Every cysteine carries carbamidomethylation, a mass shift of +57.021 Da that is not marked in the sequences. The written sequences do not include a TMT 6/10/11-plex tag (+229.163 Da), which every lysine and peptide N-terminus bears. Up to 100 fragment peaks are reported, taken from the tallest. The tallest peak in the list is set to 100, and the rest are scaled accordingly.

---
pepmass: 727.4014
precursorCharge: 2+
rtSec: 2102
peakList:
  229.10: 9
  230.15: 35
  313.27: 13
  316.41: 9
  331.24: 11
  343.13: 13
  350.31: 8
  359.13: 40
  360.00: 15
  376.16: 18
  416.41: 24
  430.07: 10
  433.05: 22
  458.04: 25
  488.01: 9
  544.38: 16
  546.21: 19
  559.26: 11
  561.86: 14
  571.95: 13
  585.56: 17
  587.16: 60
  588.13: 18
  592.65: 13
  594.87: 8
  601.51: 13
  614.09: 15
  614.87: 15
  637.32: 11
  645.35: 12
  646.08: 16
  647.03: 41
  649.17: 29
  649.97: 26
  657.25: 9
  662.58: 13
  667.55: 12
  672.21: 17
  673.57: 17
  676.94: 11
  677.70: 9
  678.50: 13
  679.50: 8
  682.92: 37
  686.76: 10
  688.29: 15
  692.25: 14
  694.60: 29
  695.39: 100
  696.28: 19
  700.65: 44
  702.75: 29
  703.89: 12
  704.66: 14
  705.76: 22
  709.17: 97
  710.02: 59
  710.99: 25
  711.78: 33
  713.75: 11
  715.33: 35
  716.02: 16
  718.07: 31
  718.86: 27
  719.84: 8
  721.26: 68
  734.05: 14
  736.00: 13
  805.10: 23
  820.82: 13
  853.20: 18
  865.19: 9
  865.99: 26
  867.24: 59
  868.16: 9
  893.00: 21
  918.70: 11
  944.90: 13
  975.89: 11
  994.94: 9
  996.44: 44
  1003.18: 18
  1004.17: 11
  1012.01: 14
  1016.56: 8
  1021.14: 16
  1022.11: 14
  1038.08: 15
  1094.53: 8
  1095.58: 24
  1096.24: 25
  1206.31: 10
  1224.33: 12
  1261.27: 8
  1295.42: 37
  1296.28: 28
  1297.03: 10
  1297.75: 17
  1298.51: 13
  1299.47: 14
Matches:
1. EVEFASEGK	high, 99%
Theoretical neutral mass: 1452.7866 Da; Share of listed intensity explained: 19%; Bonds covered: 6 of 8; Protein match: Leucine-rich repeats and immunoglobulin-like domains protein 3 (LRIG3, Q6UXM1); Precursor neutral mass: 1452.788 Da; Residues whose order the peaks leave open: F4-A5, S6-E7
Fragment ions: 359.13 = b1, 376.16 = y1, 430.07 = a2, 433.05 = y2, 458.04 = b2, 559.26 = a3, 587.16 = b3, 588.13 = b3 isotope, 649.17 = y4, 718.07 = precursor-H2O++, 867.24 = y6, 868.16 = y6 isotope, 996.44 = y7, 1095.58 = y8

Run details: The sample was prepared from Homo sapiens. Experimental condition: material: cells (streptavidin-enriched proximity-labeled proteins); genotype: doxycycline-inducible AT1R-APEX overexpression; extract: biotin-streptavidin enrichment; method: TMT multiplexed labeling, Orbitrap. The protein sample was treated with trypsin for digestion. Ion dissociation was performed by CID. MS2 resolution: low (0.5 m/z tolerance).